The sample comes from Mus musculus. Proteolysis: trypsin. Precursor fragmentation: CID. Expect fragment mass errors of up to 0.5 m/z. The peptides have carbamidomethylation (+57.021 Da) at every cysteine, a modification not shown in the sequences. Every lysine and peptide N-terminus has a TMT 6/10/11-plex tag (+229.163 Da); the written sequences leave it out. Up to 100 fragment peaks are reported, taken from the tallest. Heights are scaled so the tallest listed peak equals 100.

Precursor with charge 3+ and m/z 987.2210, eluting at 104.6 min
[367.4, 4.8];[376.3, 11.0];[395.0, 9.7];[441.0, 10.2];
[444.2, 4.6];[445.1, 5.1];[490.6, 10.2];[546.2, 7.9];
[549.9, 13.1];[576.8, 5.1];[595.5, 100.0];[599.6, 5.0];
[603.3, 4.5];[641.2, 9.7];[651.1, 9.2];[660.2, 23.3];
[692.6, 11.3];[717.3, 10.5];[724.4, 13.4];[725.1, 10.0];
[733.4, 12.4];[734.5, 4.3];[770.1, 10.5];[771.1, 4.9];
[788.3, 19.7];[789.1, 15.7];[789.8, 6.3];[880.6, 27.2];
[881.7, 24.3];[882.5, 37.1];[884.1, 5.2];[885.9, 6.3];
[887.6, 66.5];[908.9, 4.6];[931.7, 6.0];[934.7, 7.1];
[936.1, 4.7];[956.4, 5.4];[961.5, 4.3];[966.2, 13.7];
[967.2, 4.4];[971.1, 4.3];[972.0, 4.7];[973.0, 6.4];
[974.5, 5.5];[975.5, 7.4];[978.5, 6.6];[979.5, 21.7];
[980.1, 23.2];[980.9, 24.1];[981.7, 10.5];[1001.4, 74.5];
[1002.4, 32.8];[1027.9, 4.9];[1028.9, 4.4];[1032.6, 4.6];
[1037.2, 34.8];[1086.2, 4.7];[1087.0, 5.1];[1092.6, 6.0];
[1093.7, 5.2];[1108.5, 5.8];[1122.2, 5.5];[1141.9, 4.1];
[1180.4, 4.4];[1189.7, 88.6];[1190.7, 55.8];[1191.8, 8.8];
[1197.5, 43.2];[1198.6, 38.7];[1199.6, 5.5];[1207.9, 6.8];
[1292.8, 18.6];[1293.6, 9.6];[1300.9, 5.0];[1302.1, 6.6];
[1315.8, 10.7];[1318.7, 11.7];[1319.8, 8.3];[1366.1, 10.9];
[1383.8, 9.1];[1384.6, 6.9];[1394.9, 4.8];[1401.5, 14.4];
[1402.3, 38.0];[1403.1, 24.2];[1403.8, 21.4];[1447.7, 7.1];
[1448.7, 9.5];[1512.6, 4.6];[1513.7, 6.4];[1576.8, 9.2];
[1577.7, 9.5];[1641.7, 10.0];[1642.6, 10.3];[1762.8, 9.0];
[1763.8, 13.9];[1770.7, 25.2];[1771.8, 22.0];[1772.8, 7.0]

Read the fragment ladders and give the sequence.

The precursor, m/z 987.2210 with charge state 3+, has neutral mass 2958.641 Da.

The y ions, taken from the C-terminus, build up from water plus a proton (19.018):
y1 376.3: +357.3 = K(+229.16)
y2 733.4: +357.1 = K(+229.16)
y3 880.6: +147.2 = F
y4 979.5: +98.9 = V
y5 1092.6: +113.1 = L/I
y6 1189.7: +97.1 = P
y7 1318.7: +129.0 = E
y8 1447.7: +129.0 = E
y9 1576.8: +129.1 = E
y10 1762.8: +186.0 = W
Mass difference, last y ion to MH+: 1196.8 = a gap, not read here

b series (read from the N-terminus; start 1.007, a proton):
b? 546.2: +545.2 = possibly C(+57.02) + R, after taking off the terminal +229.16 (order not shown)
b? 603.3: +57.1 = G
b? 717.3: +114.0 = N
b? 788.3: +71.0 = A
b? 1001.4: +213.1 = possibly G + R, or N + V (order not shown)
b? 1197.5: +196.1 = possibly P + V (order not shown)
b? 1512.6: +315.1 = possibly E + W (order not shown)
b? 1641.7: +129.1 = E
b? 1770.7: +129.0 = E

These steps get as far as (545.2 Da)GNA(213.1 Da)(196.1 Da)WEEEPLVFKK, leaving the gaps open. L stands for leucine or isoleucine, which have the same mass.

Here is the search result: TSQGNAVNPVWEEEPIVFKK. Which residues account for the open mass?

- [TMT6plex]-TSQ: calculated 545.301, observed 545.2
- VN: calculated 213.111, observed 213.1
- PV: calculated 196.121, observed 196.1
Its calculated mass is 2958.642 Da, and the precursor gives 2958.641.

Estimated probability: 0.99
Fragment assignments:
  595.5 y6++
  1189.7 y6
  1001.4 b8
  1190.7 y6 iso1
  1197.5 b10
  1198.6 b10 iso1
  1037.2 y13++
  1002.4 b8 iso1
  880.6 y3
  1770.7 b14
  980.1 y12++
  1771.8 b14 iso1
  979.5 y4
  788.3 b6
  1292.8 b19++
  724.4 y8++
  549.9 b9++
  733.4 y2
  1318.7 y7
  692.6 b11++
  376.3 y1
  717.3 b5
  1642.6 b13 iso1
  441.0 y3++
  1641.7 b13
  1577.7 y9 iso1
  1576.8 y9
  1762.8 y10
  1319.8 y7 iso1
  546.2 b3
  1447.7 y8
  885.9 b14++
  1092.6 y5
  1122.2 y15++
  1093.7 y5 iso1
  1087.0 y14++
  1512.6 b12
  603.3 b4
  961.5 y4-H2O
  734.5 y2 iso1